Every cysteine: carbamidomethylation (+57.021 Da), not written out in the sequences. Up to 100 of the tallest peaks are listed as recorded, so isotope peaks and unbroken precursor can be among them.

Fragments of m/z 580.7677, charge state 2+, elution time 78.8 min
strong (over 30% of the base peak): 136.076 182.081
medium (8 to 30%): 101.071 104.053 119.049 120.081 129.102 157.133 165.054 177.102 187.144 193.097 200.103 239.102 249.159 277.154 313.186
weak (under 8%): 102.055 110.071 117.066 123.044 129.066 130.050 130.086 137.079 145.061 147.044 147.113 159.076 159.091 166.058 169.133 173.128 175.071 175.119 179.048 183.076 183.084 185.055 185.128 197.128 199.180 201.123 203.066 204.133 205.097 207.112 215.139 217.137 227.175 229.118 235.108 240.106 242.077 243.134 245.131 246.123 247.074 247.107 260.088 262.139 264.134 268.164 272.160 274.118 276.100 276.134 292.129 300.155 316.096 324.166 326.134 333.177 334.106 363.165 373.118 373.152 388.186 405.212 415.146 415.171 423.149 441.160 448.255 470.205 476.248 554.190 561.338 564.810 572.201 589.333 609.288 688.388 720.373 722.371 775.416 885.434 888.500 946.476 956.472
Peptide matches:
1. LAQYLMDSGY (99%)
Monoisotopic mass: 1159.5220 Da | Precursor error: -1.0 ppm | Backbone bonds with an ion: 8 of 9 | Measured neutral mass: 1159.521 Da | Stretches of unproven order: L1-A2
Annotated peaks: 136.076: imm. Y; 182.081: y1+; 239.102: y2+; 101.071: imm. Q; 313.186: b3+; 104.053: imm. M; 157.133: a2+; 185.128: b2+; 242.077: int DSG-H2O; 363.165: int AQY; 137.079: imm. Y isotope; 476.248: b4+; 326.134: y3+; 441.160: y4+; 572.201: y5+; 405.212: int QYL; 589.333: b5+; 423.149: y4-H2O+; 183.084: y1+ isotope; 720.373: b6+; 448.255: a4+; 334.106: int MDS; 260.088: int DSG; 561.338: a5+; 554.190: y5-H2O+; 316.096: int MDS-H2O; 240.106: y2+ isotope

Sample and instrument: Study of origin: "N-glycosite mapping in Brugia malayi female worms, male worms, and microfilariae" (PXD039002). Species of origin: Brugia malayi. Recorded for this sample: material: microfilariae; time: microfilariae; treatment: PNGase F deglycosylation in 18O water; extract: total tryptic peptides (no enrichment). Proteins were proteolysed with trypsin. Spectra were acquired by HCD fragmentation; the instrument was Q Exactive.